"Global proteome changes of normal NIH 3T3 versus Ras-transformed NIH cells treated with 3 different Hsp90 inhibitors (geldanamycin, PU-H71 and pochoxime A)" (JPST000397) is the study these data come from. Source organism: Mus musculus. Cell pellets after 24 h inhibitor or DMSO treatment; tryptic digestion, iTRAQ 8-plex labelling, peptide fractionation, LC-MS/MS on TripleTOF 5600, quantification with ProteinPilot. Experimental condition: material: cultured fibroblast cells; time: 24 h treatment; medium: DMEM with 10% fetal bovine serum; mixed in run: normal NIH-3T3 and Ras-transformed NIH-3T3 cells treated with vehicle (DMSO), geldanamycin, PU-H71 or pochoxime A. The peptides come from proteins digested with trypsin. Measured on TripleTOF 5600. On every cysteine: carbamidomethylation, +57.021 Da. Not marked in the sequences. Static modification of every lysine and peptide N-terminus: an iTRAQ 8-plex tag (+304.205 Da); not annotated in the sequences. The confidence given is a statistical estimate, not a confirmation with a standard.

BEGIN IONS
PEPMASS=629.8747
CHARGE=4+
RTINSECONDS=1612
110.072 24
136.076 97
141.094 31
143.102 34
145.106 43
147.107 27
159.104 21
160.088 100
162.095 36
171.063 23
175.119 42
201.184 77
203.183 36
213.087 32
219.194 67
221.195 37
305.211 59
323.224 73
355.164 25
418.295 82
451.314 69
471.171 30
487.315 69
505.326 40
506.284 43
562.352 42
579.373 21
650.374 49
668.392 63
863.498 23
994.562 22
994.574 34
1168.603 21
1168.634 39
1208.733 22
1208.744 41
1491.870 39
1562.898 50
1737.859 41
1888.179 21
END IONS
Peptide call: LKETQPGEAYVIQK
Posterior probability: 0.99
Runners-up: none found
Mods: only the fixed ones
Elemental formula: C93[13C]21H190N27[15N]3O32
Precursor error: -3.2 ppm
Bond coverage: 7 of 13
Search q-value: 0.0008
Source protein: Microtubule-associated protein 1B (Map1b, P14873)
Position in protein: 864-877
Residues whose order the peaks leave open: K2-Q5, P6-E8, V11-I12
Identified fragments:
immonium Y 136.076
b1 418.295
y1 451.314
whole tag 305.211
b9 1562.898
y2-NH3 562.352
b5 1208.744
b8 1491.870
b10^2 863.498
y2 579.373